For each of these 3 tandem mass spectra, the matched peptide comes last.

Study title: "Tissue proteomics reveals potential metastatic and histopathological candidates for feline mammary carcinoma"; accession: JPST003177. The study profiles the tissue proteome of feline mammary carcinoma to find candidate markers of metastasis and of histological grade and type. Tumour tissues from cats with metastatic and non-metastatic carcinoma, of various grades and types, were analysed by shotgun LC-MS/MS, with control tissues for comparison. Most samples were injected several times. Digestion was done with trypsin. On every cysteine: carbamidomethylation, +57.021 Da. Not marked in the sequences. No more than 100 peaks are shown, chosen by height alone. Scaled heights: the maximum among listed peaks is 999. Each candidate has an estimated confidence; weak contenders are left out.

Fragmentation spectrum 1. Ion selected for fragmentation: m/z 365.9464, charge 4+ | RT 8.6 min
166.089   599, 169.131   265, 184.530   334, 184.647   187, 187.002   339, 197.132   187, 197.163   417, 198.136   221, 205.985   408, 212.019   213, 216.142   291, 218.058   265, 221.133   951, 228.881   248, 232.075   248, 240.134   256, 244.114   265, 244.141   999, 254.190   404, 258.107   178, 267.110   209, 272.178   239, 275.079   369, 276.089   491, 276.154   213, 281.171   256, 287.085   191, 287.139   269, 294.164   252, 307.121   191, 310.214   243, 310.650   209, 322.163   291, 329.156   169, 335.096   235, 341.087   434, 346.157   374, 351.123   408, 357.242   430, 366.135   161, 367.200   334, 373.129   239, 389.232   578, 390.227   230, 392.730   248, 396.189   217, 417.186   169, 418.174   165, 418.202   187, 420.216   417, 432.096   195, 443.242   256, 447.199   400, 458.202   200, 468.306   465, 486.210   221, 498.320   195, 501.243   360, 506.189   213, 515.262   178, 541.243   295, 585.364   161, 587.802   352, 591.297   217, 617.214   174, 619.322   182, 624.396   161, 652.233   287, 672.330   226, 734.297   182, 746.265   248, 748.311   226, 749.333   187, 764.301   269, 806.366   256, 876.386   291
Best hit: LKECCGKPVLEK - strong
Fragment assignments: y2 276.154 | b5²⁺ 346.157 | y6²⁺ 357.242 | y3 389.232 | y5 585.364 | b6 748.311 | b7 876.386

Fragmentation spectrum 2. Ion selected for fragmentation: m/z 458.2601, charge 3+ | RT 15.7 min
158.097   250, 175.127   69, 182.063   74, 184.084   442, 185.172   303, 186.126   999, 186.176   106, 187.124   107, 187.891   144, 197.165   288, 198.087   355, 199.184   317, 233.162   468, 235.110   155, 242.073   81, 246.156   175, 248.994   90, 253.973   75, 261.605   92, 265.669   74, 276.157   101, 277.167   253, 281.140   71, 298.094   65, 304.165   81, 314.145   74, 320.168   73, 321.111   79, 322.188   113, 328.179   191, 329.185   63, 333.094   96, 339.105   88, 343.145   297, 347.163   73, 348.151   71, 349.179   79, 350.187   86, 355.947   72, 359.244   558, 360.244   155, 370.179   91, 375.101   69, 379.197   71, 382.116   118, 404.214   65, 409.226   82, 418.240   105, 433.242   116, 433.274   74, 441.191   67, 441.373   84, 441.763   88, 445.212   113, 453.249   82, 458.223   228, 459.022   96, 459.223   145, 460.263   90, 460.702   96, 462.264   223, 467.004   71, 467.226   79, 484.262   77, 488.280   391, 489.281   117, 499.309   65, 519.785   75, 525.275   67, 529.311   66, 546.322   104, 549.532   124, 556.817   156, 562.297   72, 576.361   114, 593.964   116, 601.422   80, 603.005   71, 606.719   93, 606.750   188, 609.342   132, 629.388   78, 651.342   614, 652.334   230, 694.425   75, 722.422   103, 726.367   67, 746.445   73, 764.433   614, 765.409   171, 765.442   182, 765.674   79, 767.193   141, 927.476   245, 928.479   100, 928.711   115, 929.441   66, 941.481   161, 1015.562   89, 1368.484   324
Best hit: FLGKYLYEIAR - very strong
Fragment assignments: y1-NH3 158.097 | a2 233.162 | y2 246.156 | y3 359.244 | y3 M+1 360.244 | y4 488.280 | y4 M+1 489.281 | y8-NH3²⁺ 519.785 | y9²⁺ 556.817 | b5 609.342 | y5 651.342 | y5 M+1 652.334 | a6 694.425 | b6 722.422 | y6-H2O 746.445 | y6 764.433 | y6 M+1 765.442 | y7 927.476 | y7 M+1 928.479

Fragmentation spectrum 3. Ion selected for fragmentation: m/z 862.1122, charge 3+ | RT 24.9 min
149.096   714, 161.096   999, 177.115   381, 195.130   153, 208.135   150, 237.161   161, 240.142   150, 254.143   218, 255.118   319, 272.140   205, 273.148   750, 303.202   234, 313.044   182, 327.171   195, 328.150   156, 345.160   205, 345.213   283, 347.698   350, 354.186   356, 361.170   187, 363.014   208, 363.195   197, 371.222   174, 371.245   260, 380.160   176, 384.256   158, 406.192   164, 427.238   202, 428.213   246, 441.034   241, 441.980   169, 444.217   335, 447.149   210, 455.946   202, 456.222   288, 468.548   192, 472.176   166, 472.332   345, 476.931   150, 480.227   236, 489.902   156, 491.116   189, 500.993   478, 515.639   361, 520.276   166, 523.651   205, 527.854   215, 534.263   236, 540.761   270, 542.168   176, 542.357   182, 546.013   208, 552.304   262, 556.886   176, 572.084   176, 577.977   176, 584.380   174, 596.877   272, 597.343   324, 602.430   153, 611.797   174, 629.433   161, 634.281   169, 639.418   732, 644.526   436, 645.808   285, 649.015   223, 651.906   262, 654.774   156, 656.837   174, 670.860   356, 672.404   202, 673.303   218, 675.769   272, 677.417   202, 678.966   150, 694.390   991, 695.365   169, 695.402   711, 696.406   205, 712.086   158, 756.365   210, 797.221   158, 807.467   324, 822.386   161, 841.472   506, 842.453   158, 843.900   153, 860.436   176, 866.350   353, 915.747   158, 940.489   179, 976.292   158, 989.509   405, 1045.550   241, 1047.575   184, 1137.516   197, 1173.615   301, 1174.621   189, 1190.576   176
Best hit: TSDPAGQVVIACLVQGFFPPEPVR - strong
Fragment assignments: a2 161.096 | y6²⁺ 347.698 | y3 371.245 | y5 597.343 | y6 694.390 | y6 M+1 695.402 | y6 M+2 696.406 | b8 756.365 | y7 841.472 | y9 1045.550 | y10 1173.615 | y10 M+1 1174.621